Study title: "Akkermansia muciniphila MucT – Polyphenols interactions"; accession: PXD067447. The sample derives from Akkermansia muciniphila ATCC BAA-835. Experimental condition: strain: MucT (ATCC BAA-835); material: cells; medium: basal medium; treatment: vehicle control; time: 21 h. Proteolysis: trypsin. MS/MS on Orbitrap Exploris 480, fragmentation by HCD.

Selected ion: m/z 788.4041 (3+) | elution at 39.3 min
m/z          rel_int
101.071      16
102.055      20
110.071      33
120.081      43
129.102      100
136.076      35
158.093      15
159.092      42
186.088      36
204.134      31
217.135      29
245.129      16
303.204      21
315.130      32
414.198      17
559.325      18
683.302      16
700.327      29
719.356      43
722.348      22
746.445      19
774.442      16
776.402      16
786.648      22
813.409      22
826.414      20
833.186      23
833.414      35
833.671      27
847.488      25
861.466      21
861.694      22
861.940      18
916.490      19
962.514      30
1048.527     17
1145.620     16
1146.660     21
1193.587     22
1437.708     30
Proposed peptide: NAEVASAGILPFCQDTGTATIVGK
ID confidence: 0.99
Mods: none; Formula: C102H167N27O35S; Monoisotopic mass: 2362.1839 Da; Error: +2.8 ppm; Share of listed intensity explained: 58%; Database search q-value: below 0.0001; Protein match: Fumarate hydratase class I (Amuc_2144, B2UPS4); Protein positions: 93-116; Organism: Akkermansia muciniphila; Neutral mass: 2362.190 Da
Fragment ions: imm Q (101.071), imm E (102.055), imm F (120.081), y1-H2O (129.102), a2 (158.093), b2 (186.088), y2 (204.134), internal-PF-CO (217.135), internal-PF (245.129), y3 (303.204), b3 (315.130), b4 (414.198), b8-NH3 (683.302), b8 (700.327), y14 2+ (719.356), y8 (746.445), b9 (813.409), y9 (847.488), y10 (962.514), y12 (1193.587), y14 (1437.708)